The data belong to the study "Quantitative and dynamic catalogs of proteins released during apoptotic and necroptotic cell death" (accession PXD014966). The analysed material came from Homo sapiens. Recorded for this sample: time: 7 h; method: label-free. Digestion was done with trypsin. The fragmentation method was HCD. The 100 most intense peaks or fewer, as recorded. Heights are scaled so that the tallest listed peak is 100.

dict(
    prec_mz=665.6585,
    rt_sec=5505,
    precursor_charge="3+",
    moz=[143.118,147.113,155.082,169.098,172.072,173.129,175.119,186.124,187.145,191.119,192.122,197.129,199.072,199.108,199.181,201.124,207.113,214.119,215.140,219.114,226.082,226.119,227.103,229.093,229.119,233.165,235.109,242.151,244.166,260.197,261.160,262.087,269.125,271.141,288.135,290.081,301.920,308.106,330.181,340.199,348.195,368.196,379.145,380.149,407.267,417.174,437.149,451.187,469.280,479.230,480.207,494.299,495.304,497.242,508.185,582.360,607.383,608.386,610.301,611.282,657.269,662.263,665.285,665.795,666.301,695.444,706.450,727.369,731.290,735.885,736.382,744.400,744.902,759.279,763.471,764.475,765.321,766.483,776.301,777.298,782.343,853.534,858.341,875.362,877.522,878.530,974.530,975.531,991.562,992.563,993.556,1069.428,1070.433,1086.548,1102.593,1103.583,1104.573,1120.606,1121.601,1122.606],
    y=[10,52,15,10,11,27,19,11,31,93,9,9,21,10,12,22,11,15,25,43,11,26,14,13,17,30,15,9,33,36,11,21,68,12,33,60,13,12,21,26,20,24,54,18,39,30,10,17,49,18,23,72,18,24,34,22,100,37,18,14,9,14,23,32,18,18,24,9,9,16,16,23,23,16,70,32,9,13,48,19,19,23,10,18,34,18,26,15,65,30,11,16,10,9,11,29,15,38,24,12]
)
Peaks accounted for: 147.113 [y1] | 155.082 [int. PG] | 172.072 [int. GN] | 173.129 [int. LS-28] | 186.124 [int. NV-28] | 191.119 [a2] | 192.122 [a2 13C] | 199.108 [int. EP-28] | 201.124 [int. LS] | 207.113 [int. SF-28] | 214.119 [int. NV] | 219.114 [b2] | 227.103 [int. EP] | 229.093 [int. NN] | 229.119 [int. VE] | 233.165 [int. FI-28] | 235.109 [int. SF] | 260.197 [y2] | 261.160 [int. FI] | 262.087 [int. C(cam)E-28] | 269.125 [int. PGN] | 271.141 [int. GNV] | 290.081 [int. C(cam)E] | 308.106 [int. FC(cam)] | 330.181 [int. LSF-18] | 348.195 [int. LSF] | 368.196 [int. PGNV] | 379.145 [b3] | 380.149 [b3 13C] | 407.267 [y3] | 437.149 [int. FC(cam)E] | 494.299 [y4] | 495.304 [y4 13C] | 508.185 [b4] | 607.383 [y5] | 608.386 [y5 13C] | 611.282 [int. PGNVEN] | 662.263 [b6] | 706.450 [y6] | 735.885 [y14-17^2] | 736.382 [y14-17^2 13C] | 744.400 [y14^2] | 744.902 [y14^2 13C] | 759.279 [b7-17] | 763.471 [y7] | 764.475 [y7 13C] | 776.301 [b7] | 777.298 [b7 13C] | 858.341 [b8-17] | 877.522 [y8] | 878.530 [y8 13C] | 974.530 [y9-17] | 975.531 [y9-17 13C] | 991.562 [y9] | 992.563 [y9 13C] | 1102.593 [y10-18] | 1103.583 [y10-17] | 1120.606 [y10] | 1121.601 [y10 13C] | 1122.606 [y10 13C2]
Call: AFC(cam)EPGNVENNGVLSFIK
Certainty: almost certain, 99%
Mods: carbamidomethylation on C3 | Molecular formula: C88H135N23O28S | Error: -1.5 ppm | Share of listed intensity explained: 69% | Species: Homo sapiens | Measured neutral mass: 1993.954 Da